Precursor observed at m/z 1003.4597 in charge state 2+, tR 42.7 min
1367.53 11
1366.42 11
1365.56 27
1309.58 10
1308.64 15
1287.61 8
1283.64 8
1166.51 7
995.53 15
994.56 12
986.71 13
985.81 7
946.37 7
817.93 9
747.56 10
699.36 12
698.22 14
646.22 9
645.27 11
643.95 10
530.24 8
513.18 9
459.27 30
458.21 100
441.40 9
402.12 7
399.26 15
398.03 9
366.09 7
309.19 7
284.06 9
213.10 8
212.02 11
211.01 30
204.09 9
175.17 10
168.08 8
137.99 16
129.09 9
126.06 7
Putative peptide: NPDADKGPWCFTTDPSVR
ID confidence: 0.90
Next best: none
Mods: none
Molecular formula: C87H128N24O29S
Precursor mass error: +2.4 ppm
Share of listed intensity explained: 52%
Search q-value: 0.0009
Taxon: Homo sapiens
Neutral mass: 2004.905 Da
Fragment matches: 175.17 y1+; 212.02 b2+; 309.19 b3-H2O+; 398.03 b4+; 458.21 y4+; 459.27 y4+ isotope; 513.18 b5+; 698.22 b7+; 747.56 y13++; 946.37 y17++; 994.56 prec-H2O++; 1308.64 y11+; 1309.58 y11+ isotope; 1365.56 y12+; 1366.42 y12+ isotope

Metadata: The sample was obtained from Homo sapiens. Experimental condition: material: cerebrospinal fluid; clinical group: non-pregnant. Proteolysis: trypsin. Fragment spectra were generated by HCD and measured on Orbitrap Fusion Lumos. Fragments were measured at unit resolution, so match them within 0.5 m/z.